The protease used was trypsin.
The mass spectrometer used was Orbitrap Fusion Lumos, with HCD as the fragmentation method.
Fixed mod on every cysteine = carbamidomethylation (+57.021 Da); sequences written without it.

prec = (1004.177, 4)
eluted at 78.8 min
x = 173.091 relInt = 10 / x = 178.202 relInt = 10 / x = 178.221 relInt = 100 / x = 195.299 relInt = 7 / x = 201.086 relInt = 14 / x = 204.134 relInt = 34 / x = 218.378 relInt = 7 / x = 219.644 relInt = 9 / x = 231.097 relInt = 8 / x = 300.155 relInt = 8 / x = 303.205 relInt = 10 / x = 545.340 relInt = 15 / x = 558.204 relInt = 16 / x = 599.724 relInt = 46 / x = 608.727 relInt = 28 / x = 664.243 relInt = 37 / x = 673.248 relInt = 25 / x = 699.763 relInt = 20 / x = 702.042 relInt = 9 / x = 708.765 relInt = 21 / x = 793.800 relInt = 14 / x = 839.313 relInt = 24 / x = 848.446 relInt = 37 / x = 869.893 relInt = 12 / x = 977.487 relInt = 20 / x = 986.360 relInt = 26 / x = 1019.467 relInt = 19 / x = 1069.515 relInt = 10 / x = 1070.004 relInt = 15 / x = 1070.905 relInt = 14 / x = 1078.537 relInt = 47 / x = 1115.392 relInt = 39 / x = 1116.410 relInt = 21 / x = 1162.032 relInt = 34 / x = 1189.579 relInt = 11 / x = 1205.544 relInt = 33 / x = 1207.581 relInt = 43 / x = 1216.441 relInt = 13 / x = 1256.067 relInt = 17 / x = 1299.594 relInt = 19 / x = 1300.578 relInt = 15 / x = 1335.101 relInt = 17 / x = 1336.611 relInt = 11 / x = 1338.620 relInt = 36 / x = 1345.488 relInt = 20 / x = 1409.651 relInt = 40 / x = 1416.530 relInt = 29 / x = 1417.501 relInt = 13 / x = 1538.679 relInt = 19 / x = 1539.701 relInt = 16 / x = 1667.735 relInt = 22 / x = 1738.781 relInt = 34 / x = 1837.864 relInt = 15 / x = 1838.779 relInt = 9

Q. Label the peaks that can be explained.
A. [(173.091, "a2"), (201.086, "b2"), (204.134, "y2"), (231.097, "int(ET)"), (300.155, "int(EVA)"), (303.205, "y3"), (545.340, "y4"), (558.204, "b10^2+"), (599.724, "b11-H2O^2+"), (608.727, "b11^2+"), (664.243, "b12-H2O^2+"), (673.248, "b12^2+"), (699.763, "b13-H2O^2+"), (708.765, "b13^2+"), (793.800, "b15-H2O^2+"), (839.313, "b8"), (848.446, "y7"), (869.893, "y15^2+"), (977.487, "y8"), (986.360, "b9"), (1019.467, "y18^2+"), (1078.537, "y9"), (1115.392, "b10"), (1162.032, "y21^2+"), (1189.579, "y10-H2O"), (1205.544, "y22^2+"), (1207.581, "y10"), (1216.441, "b11"), (1256.067, "y23^2+"), (1299.594, "y24^2+"), (1335.101, "y25^2+"), (1338.620, "y11"), (1345.488, "b12"), (1409.651, "y12"), (1416.530, "b13"), (1538.679, "y13"), (1667.735, "y14"), (1738.781, "y15"), (1837.864, "y16")]

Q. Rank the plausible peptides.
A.
- AEDGHEEAM[Oxidation]ETEASTSGEVAEVAEEAMETESSEK[GG]VGK (99%)

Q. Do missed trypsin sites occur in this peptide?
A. No.

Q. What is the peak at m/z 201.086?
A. Assignment for m/z 201.086: b2, i.e. the first 2 residues (AE), charge 1+.

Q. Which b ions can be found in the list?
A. b2, b8, b9, b10, b11, b12 and b13.

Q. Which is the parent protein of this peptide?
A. E3 ubiquitin-protein ligase RNF213 (RNF213, Q63HN8), residues 3481 to 3517.